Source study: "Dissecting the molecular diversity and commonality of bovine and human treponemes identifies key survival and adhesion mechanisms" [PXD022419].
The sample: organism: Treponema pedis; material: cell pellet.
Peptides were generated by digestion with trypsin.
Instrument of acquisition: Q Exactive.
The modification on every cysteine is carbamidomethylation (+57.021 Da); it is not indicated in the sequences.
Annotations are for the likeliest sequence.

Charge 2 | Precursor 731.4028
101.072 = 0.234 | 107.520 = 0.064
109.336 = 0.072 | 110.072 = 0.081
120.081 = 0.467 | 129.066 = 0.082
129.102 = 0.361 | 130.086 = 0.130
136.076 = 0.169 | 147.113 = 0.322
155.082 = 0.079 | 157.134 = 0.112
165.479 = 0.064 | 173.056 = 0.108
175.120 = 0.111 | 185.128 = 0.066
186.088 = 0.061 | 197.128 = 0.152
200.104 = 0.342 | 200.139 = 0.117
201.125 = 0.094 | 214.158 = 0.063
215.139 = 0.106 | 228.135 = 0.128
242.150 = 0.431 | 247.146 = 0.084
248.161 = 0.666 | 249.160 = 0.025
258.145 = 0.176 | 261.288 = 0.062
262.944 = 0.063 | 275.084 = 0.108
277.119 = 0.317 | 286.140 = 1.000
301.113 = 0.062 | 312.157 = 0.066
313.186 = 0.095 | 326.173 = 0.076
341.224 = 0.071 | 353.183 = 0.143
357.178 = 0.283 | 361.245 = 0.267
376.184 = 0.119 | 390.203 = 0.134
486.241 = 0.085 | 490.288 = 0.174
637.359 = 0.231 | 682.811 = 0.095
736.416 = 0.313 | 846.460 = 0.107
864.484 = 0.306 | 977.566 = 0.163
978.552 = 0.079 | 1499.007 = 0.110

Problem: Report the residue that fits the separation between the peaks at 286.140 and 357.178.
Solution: The two peaks differ by 71.038; this matches alanine (A), residue mass 71.037.

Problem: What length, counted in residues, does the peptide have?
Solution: Residue count: 13.

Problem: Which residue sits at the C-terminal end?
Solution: Lysine (K)

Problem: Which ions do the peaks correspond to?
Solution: 147.11 y1; 248.16 y2; 361.25 y3; 490.29 y4; 637.36 y5; 864.48 y7; 977.57 y8; 173.06 b2; 286.14 b3; 357.18 b4; 129.10 y1-H2O; 130.09 y1-NH3; 258.15 a3; 157.13 internal-IA-CO; 185.13 internal-IA; 197.13 internal-IT-H2O; 200.10 internal-AQ; 200.14 internal-QV-CO; 215.14 internal-IT; 228.14 internal-QV; 242.15 internal-QL; 247.15 internal-VF; 277.12 internal-FE; 313.19 internal-IAQ; 390.20 internal-FEI; 101.07 imm(Q); 120.08 imm(F)

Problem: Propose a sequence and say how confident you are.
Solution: GDIAQLQVFEITK (near certain)

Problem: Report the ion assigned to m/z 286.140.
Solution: Identity of m/z 286.140: b3 - the first 3 residues (GDI), charge 1+.